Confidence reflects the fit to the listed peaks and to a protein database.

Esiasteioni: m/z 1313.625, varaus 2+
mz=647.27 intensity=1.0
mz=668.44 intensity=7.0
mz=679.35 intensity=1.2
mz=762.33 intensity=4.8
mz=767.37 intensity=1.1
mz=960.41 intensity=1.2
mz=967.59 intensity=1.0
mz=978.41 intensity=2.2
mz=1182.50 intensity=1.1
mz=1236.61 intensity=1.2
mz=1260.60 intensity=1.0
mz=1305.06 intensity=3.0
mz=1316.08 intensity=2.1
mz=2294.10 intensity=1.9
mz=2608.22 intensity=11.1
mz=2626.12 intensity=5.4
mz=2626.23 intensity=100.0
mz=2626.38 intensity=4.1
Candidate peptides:
1) NAFSQDVSEFGMDGSSGELPLVAIR, 0.90
Modified residues: none | Formula: C113H176N30O40S | Intensity explained: 79% | Cleavages seen: 6 of 24 | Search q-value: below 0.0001 | Source protein: Protein disulfide-isomerase (pdia3, A0A8D0D4S0) | Protein positions: 285-309 | Observed mass: 2625.235 Da | Order not shown by the fragments: N1-F3, S4-V7, S8-E9, F10-G11, M12-S16, G17-L19, P20-R25
Fragment matches:
  668.44 y6
  967.59 y9
  2294.10 y22
  762.33 b7
  978.41 b9
  1182.50 b11
  960.41 b9-H2O
  2626.23 prec

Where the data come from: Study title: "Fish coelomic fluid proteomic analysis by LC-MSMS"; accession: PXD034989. Digest: trypsin. Instrument of acquisition: timsTOF Pro.